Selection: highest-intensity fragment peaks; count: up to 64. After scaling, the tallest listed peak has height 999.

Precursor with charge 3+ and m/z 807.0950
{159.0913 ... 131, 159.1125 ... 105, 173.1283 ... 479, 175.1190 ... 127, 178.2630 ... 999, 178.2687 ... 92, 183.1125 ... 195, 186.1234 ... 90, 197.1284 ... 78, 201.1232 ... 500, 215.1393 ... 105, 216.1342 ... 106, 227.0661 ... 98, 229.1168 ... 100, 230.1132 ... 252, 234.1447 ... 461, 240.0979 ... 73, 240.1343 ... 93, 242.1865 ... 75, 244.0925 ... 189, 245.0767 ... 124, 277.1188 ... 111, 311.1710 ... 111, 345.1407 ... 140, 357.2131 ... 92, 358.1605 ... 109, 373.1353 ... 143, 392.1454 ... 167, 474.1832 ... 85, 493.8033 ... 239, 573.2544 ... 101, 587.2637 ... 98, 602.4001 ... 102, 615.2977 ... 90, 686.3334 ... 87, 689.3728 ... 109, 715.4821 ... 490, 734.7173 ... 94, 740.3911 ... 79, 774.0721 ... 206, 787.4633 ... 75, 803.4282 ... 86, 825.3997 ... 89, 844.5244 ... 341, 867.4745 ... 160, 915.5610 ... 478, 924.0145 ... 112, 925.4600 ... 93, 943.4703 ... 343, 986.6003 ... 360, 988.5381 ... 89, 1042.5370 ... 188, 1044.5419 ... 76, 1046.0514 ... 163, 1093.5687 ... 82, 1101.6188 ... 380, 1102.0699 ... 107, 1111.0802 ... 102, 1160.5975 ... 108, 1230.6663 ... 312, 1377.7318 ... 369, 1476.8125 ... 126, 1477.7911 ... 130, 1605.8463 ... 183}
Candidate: VTQDELKEVFEDAAEIRLVSK 99%
Modified residues: none | Precursor error: -0.4 ppm | Intensity explained: 77% | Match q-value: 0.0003 | Protein: Nucleolin (NCL, P19338) | Precursor neutral mass: 2418.263 Da | Stretches of unproven order: R17-V19, S20-K21
Peak annotations: {"173.1283": "a2", "183.1125": "b2-H2O", "201.1232": "b2", "215.1393": "y4-NH3²⁺", "216.1342": "y2-H2O", "227.0661": "DE-H2O internal", "229.1168": "EV internal", "230.1132": "TQ internal", "234.1447": "y2", "242.1865": "LK internal", "244.0925": "QD internal", "245.0767": "DE internal", "277.1188": "FE internal", "311.1710": "b3-H2O", "345.1407": "TQD internal", "357.2131": "KEV internal", "358.1605": "DEL internal", "373.1353": "QDE internal", "392.1454": "FED internal", "474.1832": "TQDE internal", "493.8033": "y9²⁺", "573.2544": "b5", "602.4001": "y5", "686.3334": "b6", "689.3728": "y12²⁺", "715.4821": "y6", "740.3911": "y19³⁺", "774.0721": "y20³⁺", "803.4282": "y14²⁺", "844.5244": "y7", "867.4745": "y15²⁺", "915.5610": "y8", "924.0145": "y16²⁺", "925.4600": "b8-H2O", "943.4703": "b8", "986.6003": "y9", "988.5381": "y17²⁺", "1042.5370": "b9", "1046.0514": "y18²⁺", "1093.5687": "b19²⁺", "1101.6188": "y10", "1160.5975": "y20²⁺", "1230.6663": "y11", "1377.7318": "y12", "1476.8125": "y13", "1605.8463": "y14"}

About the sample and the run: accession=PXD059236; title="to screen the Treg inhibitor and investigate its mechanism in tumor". Sample: Homo sapiens. Sample details: strain: HEK293T expressing RUNX1-Clu-Myc; genotype: overexpression of RUNX1-Clu-Myc; treatment: MG132 then Lanatoside C; dose: MG132 5 µM; time: MG132 1 h, then Lanatoside C 6 h. Proteolytic enzyme: trypsin. These are HCD spectra acquired on Orbitrap Fusion Lumos.